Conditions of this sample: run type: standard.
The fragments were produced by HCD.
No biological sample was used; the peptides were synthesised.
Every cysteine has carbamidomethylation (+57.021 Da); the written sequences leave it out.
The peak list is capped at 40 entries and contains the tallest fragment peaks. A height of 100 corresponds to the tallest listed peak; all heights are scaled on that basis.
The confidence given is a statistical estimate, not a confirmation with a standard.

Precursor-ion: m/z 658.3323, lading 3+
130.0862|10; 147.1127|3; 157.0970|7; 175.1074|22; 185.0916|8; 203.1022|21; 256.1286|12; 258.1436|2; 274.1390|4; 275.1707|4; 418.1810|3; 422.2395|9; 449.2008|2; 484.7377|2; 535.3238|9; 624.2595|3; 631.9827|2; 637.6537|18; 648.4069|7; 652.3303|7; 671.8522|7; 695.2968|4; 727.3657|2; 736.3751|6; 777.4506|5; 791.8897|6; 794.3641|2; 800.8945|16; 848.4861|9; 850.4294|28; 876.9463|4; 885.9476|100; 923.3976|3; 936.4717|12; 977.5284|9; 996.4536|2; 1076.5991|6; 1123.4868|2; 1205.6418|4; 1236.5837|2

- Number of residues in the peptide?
  Its length is 17 residues.

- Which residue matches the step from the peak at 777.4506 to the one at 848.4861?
  The gap equals 71.0355 and corresponds to alanine (A), which has a residue mass of 71.0371.

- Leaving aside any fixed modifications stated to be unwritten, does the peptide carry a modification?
  No, there is none to report.

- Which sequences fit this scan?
  TTAVEEHEVEAEILFQK (firm)

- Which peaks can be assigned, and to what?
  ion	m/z
y1-NH3	130.0862
y1	147.1127
a2	175.1074
b2-H2O	185.0916
b2	203.1022
b3-H2O	256.1286
y2-NH3	258.1436
b3	274.1390
y2	275.1707
y3	422.2395
b8++	449.2008
y4	535.3238
y5	648.4069
precursor-H2O+++	652.3303
y11++	671.8522
y12-H2O++	727.3657
y12++	736.3751
y6	777.4506
y13-H2O++	791.8897
y13++	800.8945
y7	848.4861
y14++	850.4294
y15-H2O++	876.9463
y15++	885.9476
y16++	936.4717
y8	977.5284
b9	996.4536
y9	1076.5991
y10	1205.6418

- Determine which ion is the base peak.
  The identity of the m/z 885.9476 peak is y15++: the last 15 residues (AVEEHEVEAEILFQK), charge 2+.

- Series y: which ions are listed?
  y1, y2, y3, y4, y5, y6, y7, y8, y9, y10, y11, y12, y13, y14, y15 and y16.